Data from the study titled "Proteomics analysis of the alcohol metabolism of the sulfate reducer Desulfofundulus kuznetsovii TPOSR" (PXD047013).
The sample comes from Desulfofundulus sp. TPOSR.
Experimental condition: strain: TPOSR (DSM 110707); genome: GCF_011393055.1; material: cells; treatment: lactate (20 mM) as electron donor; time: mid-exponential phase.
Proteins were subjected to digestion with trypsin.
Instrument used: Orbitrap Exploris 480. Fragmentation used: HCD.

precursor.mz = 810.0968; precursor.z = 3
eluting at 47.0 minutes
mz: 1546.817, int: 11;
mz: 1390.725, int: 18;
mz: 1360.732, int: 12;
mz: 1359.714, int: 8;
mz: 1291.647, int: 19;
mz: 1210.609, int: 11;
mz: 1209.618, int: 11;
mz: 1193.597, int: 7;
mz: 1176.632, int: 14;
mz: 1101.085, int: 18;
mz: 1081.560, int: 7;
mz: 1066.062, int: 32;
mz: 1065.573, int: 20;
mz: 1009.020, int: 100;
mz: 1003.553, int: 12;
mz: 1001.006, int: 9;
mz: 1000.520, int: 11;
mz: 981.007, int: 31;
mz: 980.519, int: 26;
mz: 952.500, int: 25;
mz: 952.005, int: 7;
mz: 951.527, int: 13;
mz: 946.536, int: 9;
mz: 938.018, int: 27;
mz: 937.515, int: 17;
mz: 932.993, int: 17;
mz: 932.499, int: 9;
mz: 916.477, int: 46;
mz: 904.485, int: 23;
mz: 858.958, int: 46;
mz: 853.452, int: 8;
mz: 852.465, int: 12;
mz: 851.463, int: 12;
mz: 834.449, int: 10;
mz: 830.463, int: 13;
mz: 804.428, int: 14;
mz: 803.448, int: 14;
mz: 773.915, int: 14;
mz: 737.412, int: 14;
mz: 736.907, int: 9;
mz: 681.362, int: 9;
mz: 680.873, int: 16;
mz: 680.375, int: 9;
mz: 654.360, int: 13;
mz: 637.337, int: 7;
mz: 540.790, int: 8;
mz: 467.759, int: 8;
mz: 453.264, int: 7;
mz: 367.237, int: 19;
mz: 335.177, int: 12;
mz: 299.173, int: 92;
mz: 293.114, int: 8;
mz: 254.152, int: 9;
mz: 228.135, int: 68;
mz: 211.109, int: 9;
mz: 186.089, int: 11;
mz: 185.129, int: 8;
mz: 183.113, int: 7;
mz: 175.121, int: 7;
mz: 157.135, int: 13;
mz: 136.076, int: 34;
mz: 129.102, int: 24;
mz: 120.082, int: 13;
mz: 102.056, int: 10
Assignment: LNALGGAN(+0.98)GIGVVDMVENRLVGMK
Match probability: 98%
Close rivals: none
Modified residues: deamidation on N8
Calculated mass: 2427.2614 Da
Precursor error: +3.0 ppm
Share of listed intensity explained: 55%
Bond coverage: 14 of 23
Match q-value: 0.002
From protein: Argininosuccinate synthase (argG, A0A1M6J1U4)
Position in protein: 243-266
Order not fixed by the main ion series: L1-N2, G11-V12, M15-V16, E17-V21, G22-K24
Fragment assignments:
mz: 1546.817, int: 11 [y14];
mz: 1390.725, int: 18 [y12];
mz: 1360.732, int: 12 [unassigned];
mz: 1359.714, int: 8 [unassigned];
mz: 1291.647, int: 19 [y11];
mz: 1210.609, int: 11 [unassigned];
mz: 1209.618, int: 11 [unassigned];
mz: 1193.597, int: 7 [unassigned];
mz: 1176.632, int: 14 [y10];
mz: 1101.085, int: 18 [y22++];
mz: 1081.560, int: 7 [unassigned];
mz: 1066.062, int: 32 [unassigned];
mz: 1065.573, int: 20 [y21++];
mz: 1009.020, int: 100 [y20++];
mz: 1003.553, int: 12 [unassigned];
mz: 1001.006, int: 9 [unassigned];
mz: 1000.520, int: 11 [y20-NH3++];
mz: 981.007, int: 31 [unassigned];
mz: 980.519, int: 26 [y19++];
mz: 952.500, int: 25 [unassigned];
mz: 952.005, int: 7 [y18++];
mz: 951.527, int: 13 [unassigned];
mz: 946.536, int: 9 [y8];
mz: 938.018, int: 27 [unassigned];
mz: 937.515, int: 17 [unassigned];
mz: 932.993, int: 17 [unassigned];
mz: 932.499, int: 9 [unassigned];
mz: 916.477, int: 46 [y17++];
mz: 904.485, int: 23 [unassigned];
mz: 858.958, int: 46 [y16++];
mz: 853.452, int: 8 [unassigned];
mz: 852.465, int: 12 [unassigned];
mz: 851.463, int: 12 [unassigned];
mz: 834.449, int: 10 [unassigned];
mz: 830.463, int: 13 [y15++];
mz: 804.428, int: 14 [parent-NH3+++];
mz: 803.448, int: 14 [unassigned];
mz: 773.915, int: 14 [y14++];
mz: 737.412, int: 14 [unassigned];
mz: 736.907, int: 9 [unassigned];
mz: 681.362, int: 9 [unassigned];
mz: 680.873, int: 16 [unassigned];
mz: 680.375, int: 9 [unassigned];
mz: 654.360, int: 13 [unassigned];
mz: 637.337, int: 7 [y11-H2O++];
mz: 540.790, int: 8 [unassigned];
mz: 467.759, int: 8 [unassigned];
mz: 453.264, int: 7 [unassigned];
mz: 367.237, int: 19 [unassigned];
mz: 335.177, int: 12 [y3];
mz: 299.173, int: 92 [b3];
mz: 293.114, int: 8 [unassigned];
mz: 254.152, int: 9 [unassigned];
mz: 228.135, int: 68 [b2];
mz: 211.109, int: 9 [b2-NH3];
mz: 186.089, int: 11 [int(NA)];
mz: 185.129, int: 8 [int(AL)];
mz: 183.113, int: 7 [unassigned];
mz: 175.121, int: 7 [unassigned];
mz: 157.135, int: 13 [int(AL-CO)];
mz: 136.076, int: 34 [unassigned];
mz: 129.102, int: 24 [y1-H2O];
mz: 120.082, int: 13 [unassigned];
mz: 102.056, int: 10 [Imm-E]